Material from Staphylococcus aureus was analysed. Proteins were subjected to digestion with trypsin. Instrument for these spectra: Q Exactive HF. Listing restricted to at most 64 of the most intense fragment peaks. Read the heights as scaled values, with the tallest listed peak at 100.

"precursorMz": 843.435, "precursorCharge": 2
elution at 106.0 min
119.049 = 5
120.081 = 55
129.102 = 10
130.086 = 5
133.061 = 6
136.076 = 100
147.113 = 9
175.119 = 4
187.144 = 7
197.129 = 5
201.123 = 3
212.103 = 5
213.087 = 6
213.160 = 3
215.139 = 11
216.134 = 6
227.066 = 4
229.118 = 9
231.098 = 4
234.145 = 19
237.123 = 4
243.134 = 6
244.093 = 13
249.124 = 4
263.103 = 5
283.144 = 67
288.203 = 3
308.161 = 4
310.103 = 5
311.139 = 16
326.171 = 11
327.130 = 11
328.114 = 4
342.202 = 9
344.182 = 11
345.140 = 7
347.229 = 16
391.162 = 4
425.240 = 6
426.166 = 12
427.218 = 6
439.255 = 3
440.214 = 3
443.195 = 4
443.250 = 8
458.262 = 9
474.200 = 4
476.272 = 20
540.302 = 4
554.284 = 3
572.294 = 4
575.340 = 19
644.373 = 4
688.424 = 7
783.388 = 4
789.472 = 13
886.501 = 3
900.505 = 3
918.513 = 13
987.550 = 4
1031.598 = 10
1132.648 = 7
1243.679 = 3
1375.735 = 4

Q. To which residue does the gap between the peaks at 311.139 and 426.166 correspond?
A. The gap comes to 115.027. The residue that fits is aspartate (D), residue mass 115.027.

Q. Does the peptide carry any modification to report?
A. No reportable modification.

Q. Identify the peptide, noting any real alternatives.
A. YFDQTLETIVELSK
Probability: 99%

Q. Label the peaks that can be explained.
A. 120.081 -> imm. F, 129.102 -> y1-H2O, 130.086 -> y1-NH3, 136.076 -> imm. Y, 147.113 -> y1, 187.144 -> internal TL-CO, 197.129 -> internal TL-H2O, 201.123 -> internal LS, 213.087 -> internal ET-H2O, 213.160 -> internal IV, 215.139 -> internal TL, 216.134 -> y2-H2O, 229.118 -> internal VE, 231.098 -> internal ET, 234.145 -> y2, 243.134 -> internal LE, 244.093 -> internal DQ, 263.103 -> internal FD, 283.144 -> a2, 311.139 -> b2, 326.171 -> internal TLE-H2O, 327.130 -> internal DQT-H2O, 342.202 -> internal IVE, 344.182 -> internal TLE, 345.140 -> internal DQT, 347.229 -> y3, 391.162 -> internal FDQ, 426.166 -> b3, 443.250 -> internal ETIV, 458.262 -> y4-H2O, 476.272 -> y4, 575.340 -> y5, 688.424 -> y6, 789.472 -> y7, 900.505 -> y8-H2O, 918.513 -> y8, 1031.598 -> y9, 1132.648 -> y10, 1243.679 -> y11-NH3, 1375.735 -> y12

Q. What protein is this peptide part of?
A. Noncanonical pyrimidine nucleotidase, YjjG family (G0X02_10810, A0A6G4IWB3), residues 104 to 117; number of other genes with the same peptide: 7.

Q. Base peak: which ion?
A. The identity of the m/z 136.076 peak is imm. Y: the immonium ion of tyrosine.